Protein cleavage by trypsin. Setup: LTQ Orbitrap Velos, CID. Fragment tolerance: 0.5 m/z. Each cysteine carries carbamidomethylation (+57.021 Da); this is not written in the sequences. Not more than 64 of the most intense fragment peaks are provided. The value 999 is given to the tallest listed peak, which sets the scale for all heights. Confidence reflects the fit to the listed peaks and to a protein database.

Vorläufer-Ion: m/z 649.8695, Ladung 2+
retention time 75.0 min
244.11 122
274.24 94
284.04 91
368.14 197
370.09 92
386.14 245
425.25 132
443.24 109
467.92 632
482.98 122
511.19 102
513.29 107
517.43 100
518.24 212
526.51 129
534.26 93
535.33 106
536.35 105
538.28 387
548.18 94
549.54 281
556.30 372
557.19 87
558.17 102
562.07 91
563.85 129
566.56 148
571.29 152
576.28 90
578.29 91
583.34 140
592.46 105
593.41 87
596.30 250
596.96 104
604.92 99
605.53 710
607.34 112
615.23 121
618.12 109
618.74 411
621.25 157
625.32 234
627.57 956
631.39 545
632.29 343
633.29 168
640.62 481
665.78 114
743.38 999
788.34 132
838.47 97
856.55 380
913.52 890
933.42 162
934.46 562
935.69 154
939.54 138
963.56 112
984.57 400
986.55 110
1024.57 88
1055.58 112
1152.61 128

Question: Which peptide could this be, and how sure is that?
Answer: TAAAAGLSPADLLK 99%

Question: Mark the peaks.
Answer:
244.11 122 b3
274.24 94 none
284.04 91 none
368.14 197 b5-H2O
370.09 92 none
386.14 245 b5
425.25 132 b6-H2O
443.24 109 b6
467.92 632 none
482.98 122 none
511.19 102 none
513.29 107 none
517.43 100 none
518.24 212 none
526.51 129 none
534.26 93 none
535.33 106 none
536.35 105 none
538.28 387 b7-H2O
548.18 94 none
549.54 281 none
556.30 372 b7
557.19 87 b7 isotope
558.17 102 none
562.07 91 none
563.85 129 y12^2
566.56 148 none
571.29 152 none
576.28 90 none
578.29 91 none
583.34 140 none
592.46 105 none
593.41 87 none
596.30 250 none
596.96 104 none
604.92 99 none
605.53 710 none
607.34 112 none
615.23 121 none
618.12 109 none
618.74 411 none
621.25 157 none
625.32 234 b8-H2O
627.57 956 none
631.39 545 none
632.29 343 none
633.29 168 none
640.62 481 parent-H2O^2
665.78 114 none
743.38 999 y7
788.34 132 none
838.47 97 y8-H2O
856.55 380 y8
913.52 890 y9
933.42 162 none
934.46 562 none
935.69 154 none
939.54 138 none
963.56 112 none
984.57 400 y10
986.55 110 none
1024.57 88 none
1055.58 112 y11
1152.61 128 b13

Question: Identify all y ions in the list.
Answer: y7, y8, y9, y10, y11 and y12.

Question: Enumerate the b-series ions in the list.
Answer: b3, b5, b6, b7 and b13.